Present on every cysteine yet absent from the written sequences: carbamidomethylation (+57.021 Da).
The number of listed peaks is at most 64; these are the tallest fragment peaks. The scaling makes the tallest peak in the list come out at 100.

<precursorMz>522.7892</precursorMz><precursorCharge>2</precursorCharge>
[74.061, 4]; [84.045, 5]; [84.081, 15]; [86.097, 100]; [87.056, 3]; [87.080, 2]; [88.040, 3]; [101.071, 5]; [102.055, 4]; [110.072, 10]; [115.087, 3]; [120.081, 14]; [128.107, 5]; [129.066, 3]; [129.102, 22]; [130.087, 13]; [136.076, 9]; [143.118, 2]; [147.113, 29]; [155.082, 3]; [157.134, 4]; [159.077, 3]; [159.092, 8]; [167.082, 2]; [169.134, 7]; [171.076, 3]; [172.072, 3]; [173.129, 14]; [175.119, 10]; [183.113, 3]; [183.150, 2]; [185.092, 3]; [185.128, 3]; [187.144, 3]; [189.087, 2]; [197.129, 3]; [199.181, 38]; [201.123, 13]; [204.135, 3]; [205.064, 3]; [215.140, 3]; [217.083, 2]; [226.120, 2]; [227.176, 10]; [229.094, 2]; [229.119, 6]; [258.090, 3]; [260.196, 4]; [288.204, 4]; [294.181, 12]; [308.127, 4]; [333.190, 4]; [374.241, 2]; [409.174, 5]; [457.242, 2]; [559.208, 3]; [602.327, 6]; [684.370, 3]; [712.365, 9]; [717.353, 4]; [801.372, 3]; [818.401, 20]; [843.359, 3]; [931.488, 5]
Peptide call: ILTDNNNIK
P(correct): 99%
Other contenders: none
PTMs: none; Elemental formula: C44H77N13O16; Theoretical neutral mass: 1043.5611 Da; Bonds covered: 7 of 8; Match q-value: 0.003; Source protein: Lysine--tRNA ligase (kars-1, Q22099); Residues: 537-545; Observed mass: 1043.564 Da; Peptide ends: one end was not made by the enzyme; Order not shown by the fragments: none
Ions assigned: 86.097 = imm(L/I), 199.181 = a2, 147.113 = y1, 129.102 = y1-H2O, 818.401 = y7, 84.081 = imm(K-NH3), 130.087 = y1-NH3, 227.176 = b2, 602.327 = y5, 931.488 = y8, 74.061 = imm(T), 717.353 = y6, 260.196 = y2, 187.144 = LT-CO internal, 197.129 = LT-H2O internal, 88.040 = imm(D), 215.140 = LT internal, 87.056 = imm(N), 801.372 = y7-NH3, 189.087 = TD-CO internal, 229.094 = NN internal, 374.241 = y3, 217.083 = TD internal, 457.242 = y8-H2O++

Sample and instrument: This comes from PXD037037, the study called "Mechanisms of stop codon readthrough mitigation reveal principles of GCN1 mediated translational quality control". Organisms in this study: Caenorhabditis elegans and Homo sapiens. Digestion enzyme: trypsin. Run on Q Exactive HF, fragmented with HCD.